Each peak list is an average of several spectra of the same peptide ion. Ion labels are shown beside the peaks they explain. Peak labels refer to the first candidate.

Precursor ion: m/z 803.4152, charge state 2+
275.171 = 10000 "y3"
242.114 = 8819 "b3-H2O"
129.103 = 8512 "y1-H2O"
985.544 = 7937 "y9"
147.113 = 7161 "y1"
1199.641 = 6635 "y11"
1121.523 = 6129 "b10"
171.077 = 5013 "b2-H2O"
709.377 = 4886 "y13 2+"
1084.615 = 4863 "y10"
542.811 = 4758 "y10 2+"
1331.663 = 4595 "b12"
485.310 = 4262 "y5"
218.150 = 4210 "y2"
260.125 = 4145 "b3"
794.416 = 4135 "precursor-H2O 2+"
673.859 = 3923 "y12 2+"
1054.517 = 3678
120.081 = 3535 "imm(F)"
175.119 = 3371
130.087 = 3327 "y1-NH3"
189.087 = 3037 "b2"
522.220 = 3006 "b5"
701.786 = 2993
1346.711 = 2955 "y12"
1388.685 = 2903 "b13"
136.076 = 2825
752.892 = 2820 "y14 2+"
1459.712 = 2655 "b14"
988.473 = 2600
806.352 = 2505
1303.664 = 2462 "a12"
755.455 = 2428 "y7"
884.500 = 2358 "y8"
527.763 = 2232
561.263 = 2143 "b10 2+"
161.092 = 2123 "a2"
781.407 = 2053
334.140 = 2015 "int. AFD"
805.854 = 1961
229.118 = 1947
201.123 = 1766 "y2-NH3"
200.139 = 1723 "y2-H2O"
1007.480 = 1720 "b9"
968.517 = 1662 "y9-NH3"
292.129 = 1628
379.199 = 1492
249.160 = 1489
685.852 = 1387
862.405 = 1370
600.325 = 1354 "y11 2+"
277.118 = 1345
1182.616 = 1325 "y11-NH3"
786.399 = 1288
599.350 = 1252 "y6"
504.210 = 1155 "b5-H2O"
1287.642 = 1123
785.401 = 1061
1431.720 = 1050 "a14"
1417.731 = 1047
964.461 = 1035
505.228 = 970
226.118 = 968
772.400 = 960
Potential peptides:
#1 TSAFDVTERNPLGAK [99%]
Intensity explained: 78%
Protein match: Protein YmcF (ymcF, P0DPC8)
Location: 19-33
Taxon: Escherichia coli
Order taken from the database: P11-L12

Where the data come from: Organism: Escherichia coli. Fragmentation used: HCD.